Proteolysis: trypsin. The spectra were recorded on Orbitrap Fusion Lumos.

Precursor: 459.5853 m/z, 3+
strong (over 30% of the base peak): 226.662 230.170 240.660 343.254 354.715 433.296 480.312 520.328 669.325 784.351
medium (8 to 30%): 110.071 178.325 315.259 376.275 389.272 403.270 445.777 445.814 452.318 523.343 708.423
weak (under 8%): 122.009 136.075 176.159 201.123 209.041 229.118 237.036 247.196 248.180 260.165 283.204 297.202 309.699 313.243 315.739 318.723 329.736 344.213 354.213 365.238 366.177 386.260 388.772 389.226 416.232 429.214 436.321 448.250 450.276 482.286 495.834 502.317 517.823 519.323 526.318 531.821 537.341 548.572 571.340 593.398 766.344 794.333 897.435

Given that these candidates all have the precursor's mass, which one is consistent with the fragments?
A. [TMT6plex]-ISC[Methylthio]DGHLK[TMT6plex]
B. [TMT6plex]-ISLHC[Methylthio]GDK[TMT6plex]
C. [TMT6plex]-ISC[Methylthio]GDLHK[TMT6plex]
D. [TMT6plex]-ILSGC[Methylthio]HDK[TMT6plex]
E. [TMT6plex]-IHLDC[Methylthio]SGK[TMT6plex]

Selected: E, [TMT6plex]-IHLDC[Methylthio]SGK[TMT6plex].

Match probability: 99%
Identified fragments: 110.071: imm H; 201.123: int(LD-CO); 209.041: int(C[Methylthio]S-CO); 229.118: int(LD); 230.170: whole tag; 237.036: int(C[Methylthio]S); 240.660: b2++; 297.202: b3++; 315.259: a1; 343.254: b1; 354.715: b4++; 366.177: int(HLD); 376.275: y1; 429.214: b5++; 433.296: y2; 452.318: a2; 480.312: b2; 502.317: y3-H2O; 520.328: y3; 593.398: b3; 669.325: y4; 708.423: b4; 766.344: y5-H2O; 784.351: y5; 897.435: y6